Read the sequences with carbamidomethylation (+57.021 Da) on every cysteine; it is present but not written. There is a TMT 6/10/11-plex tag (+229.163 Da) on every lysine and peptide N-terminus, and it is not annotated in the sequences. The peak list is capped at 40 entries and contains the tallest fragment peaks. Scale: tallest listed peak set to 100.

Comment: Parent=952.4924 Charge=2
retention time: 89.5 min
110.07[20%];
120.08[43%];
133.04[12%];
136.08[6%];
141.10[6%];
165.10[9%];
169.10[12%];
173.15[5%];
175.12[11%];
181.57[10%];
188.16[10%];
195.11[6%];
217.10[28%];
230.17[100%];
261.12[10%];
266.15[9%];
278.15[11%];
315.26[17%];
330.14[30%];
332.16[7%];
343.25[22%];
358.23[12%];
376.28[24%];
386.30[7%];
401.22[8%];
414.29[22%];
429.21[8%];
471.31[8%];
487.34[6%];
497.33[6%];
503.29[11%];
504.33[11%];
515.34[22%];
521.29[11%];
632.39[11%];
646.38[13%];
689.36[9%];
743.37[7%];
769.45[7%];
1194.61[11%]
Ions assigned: 175.12 (y1), 503.29 (y5), 689.36 (y7), 343.25 (b1), 414.29 (b2), 515.34 (b3), 646.38 (b4), 1194.61 (y12-CH4SO), 497.33 (b3-H2O), 315.26 (a1), 386.30 (a2), 487.34 (a3), 230.17 (cleaved tag)
Ranked matches:
1) LATMPPM(ox)VEGEGLASR 0.90
Precursor mass error: -2.3 ppm
Matched intensity: 43%
Protein match: Ankyrin-2 (Ank2, Q8C8R3)
Position in protein: 1014-1029
Taxon: Mus musculus
Neutral mass: 1902.970 Da

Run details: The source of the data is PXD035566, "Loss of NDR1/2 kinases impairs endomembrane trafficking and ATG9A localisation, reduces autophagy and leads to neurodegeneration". Taxonomy: Mus musculus. Sample details: strain: C57BL/6J background; material: hippocampus; time: postnatal day 20; extract: total proteome (phospho-enrichment flow-through), high-pH reversed-phase fraction; tmt mix: 5 control and 5 Ndr1/2 double knockout hippocampi; fraction: high-pH fraction 4. Digestion protease: trypsin. Run on Orbitrap Eclipse, fragmented with HCD.